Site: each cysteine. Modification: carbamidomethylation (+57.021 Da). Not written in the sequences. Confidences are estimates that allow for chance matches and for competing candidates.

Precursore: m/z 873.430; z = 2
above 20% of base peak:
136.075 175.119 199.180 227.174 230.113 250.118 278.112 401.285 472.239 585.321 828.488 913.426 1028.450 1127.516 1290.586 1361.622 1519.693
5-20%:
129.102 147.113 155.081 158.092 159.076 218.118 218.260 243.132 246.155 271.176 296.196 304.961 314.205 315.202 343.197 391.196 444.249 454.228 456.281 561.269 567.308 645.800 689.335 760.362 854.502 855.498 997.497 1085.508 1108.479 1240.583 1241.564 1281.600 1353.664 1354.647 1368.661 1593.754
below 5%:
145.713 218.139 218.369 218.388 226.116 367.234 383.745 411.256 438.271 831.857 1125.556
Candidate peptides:
  LLSAAYVDSHQWEAR - confident
Formula: C78H116N22O24
Calculated monoisotopic mass: 1744.8533 Da
Matched intensity: 56%
Backbone bonds with an ion: 11 of 14
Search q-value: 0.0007
Source protein: Small ribosomal subunit protein mS27 (Mrps27, Q8BK72)
Location: 29-43
Neutral mass: 1744.845 Da
Specificity: one end was not made by the enzyme
Fragment ions:
175.119: y1
246.155: y2
561.269: y4
689.335: y5
913.426: y7
1028.450: y8
1127.516: y9
1290.586: y10
645.800: y10 2+
1361.622: y11
1519.693: y13
227.174: b2
314.205: b3
456.281: b5
158.092: y1-NH3
296.196: b3-H2O
367.234: b4-H2O
438.271: b5-H2O
1353.664: b12-H2O
1354.647: b12-NH3
199.180: a2
159.076: int SA
230.113: int SAA
343.197: int LSAA
136.075: Y immonium

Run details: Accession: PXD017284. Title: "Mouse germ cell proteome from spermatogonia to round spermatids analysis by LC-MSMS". Species: Mus musculus. Recorded for this sample: material: male germ cells; fraction: fraction 3. Proteins were digested with trypsin. Spectra from Q Exactive HF, fragmentation method HCD.